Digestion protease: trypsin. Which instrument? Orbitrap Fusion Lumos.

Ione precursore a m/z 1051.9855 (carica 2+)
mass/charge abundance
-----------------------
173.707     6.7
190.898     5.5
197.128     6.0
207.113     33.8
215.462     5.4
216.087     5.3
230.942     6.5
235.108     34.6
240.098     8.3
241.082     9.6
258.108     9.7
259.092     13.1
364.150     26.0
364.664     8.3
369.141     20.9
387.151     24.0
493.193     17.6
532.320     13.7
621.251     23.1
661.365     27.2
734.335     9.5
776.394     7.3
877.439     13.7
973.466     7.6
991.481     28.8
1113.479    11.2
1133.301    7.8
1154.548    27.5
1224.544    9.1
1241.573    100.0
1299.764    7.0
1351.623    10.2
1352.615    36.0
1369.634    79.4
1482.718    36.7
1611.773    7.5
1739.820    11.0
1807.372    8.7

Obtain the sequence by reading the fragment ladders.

Precursor (2+) at m/z 1051.9855: neutral mass 2101.956 Da.

We read the y series from the C-terminus, starting from water plus a proton (19.018):
y 532.320: +513.302 = an unresolved gap
y 661.365: +129.045 = E
y 776.394: +115.029 = D
y 877.439: +101.045 = T
y 991.481: +114.042 = N
y 1154.548: +163.067 = Y
y 1241.573: +87.025 = S
y 1369.634: +128.061 = Q
y 1482.718: +113.084 = L/I
y 1739.820: +257.102 = a gap, perhaps A + W, or C(+57.02) + P, or E + Q
What remains between the final y ion and the whole peptide (MH+)? 363.14 = an unresolved gap

Start at 1.007 (a proton) and follow the b series from the N-terminus:
b2 235.108: +234.101 = a gap, perhaps A + Y, or F + S, or H + P
b3 364.150: +129.042 = E
b4 493.193: +129.043 = E
b5 621.251: +128.058 = Q
b6 734.335: +113.084 = L/I

From these steps alone: [gap 234.101]EEQLQSYNTDE[gap 513.302]. Read L as L or I.

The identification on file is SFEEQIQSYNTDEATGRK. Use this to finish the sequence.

SF weighs 234.100, for the gap of 234.101.
ATGRK weighs 513.302, for the gap of 513.302.
Calculated mass 2101.955 Da; observed 2101.956 Da.

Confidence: 99%
Assigned peaks: 207.113 [a2], 235.108 [b2], 240.098 [int(EQ-18)], 241.082 [int(EE-18)], 258.108 [int(EQ)], 259.092 [int(EE)], 364.150 [b3], 369.141 [int(EEQ-18)], 387.151 [int(EEQ)], 493.193 [b4], 532.320 [y5], 621.251 [b5], 661.365 [y6], 734.335 [b6], 776.394 [y7], 877.439 [y8], 973.466 [y9-18], 991.481 [y9], 1154.548 [y10], 1224.544 [y11-17], 1241.573 [y11], 1351.623 [y12-18], 1352.615 [y12-17], 1369.634 [y12], 1482.718 [y13], 1739.820 [y15]